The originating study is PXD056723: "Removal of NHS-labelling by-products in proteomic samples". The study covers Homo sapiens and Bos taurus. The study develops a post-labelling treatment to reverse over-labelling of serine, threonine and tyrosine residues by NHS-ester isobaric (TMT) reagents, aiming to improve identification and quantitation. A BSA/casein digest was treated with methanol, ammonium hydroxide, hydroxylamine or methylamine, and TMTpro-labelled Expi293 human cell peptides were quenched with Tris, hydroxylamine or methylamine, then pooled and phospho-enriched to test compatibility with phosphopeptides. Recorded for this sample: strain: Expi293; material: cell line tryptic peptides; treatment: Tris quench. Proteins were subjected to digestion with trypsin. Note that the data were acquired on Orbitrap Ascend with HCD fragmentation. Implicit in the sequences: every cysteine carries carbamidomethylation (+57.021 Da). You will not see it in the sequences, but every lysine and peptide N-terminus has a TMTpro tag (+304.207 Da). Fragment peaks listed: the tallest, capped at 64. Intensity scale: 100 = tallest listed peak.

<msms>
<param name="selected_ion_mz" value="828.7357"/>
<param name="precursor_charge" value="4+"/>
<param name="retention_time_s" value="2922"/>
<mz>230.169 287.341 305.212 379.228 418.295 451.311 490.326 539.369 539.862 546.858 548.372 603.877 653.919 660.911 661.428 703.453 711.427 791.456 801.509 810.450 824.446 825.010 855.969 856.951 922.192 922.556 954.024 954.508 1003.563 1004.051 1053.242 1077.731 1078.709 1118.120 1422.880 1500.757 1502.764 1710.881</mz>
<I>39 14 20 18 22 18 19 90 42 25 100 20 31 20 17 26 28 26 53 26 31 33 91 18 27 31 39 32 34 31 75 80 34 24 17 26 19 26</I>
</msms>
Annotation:
548.37	y2
1077.73	y4
539.37	y4++
653.92	y6++
703.45	y7++
801.51	y9++
418.30	b1
490.33	b3++
546.86	b4++
660.91	b6++
711.43	b7++
791.46	b8++
855.97	b9++
954.02	b11++
1003.56	b12++
1118.12	b14++
922.19	b16+++
305.21	whole tag
Match: IKELNNTCEPVVTQPKPK
Posterior probability: 99%
Other possibilities: none in contention
Modified residues: only the fixed ones; Formula: C123[13C]28H255N29[15N]8O41S; Calculated monoisotopic mass: 3310.9429 Da; Precursor error: -8.8 ppm; Share of listed intensity explained: 57%; Bond coverage: 11 of 17; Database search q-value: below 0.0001; From protein: Heat shock protein 105 kDa (HSPH1, Q92598); Position in protein: 789-806; Species: Homo sapiens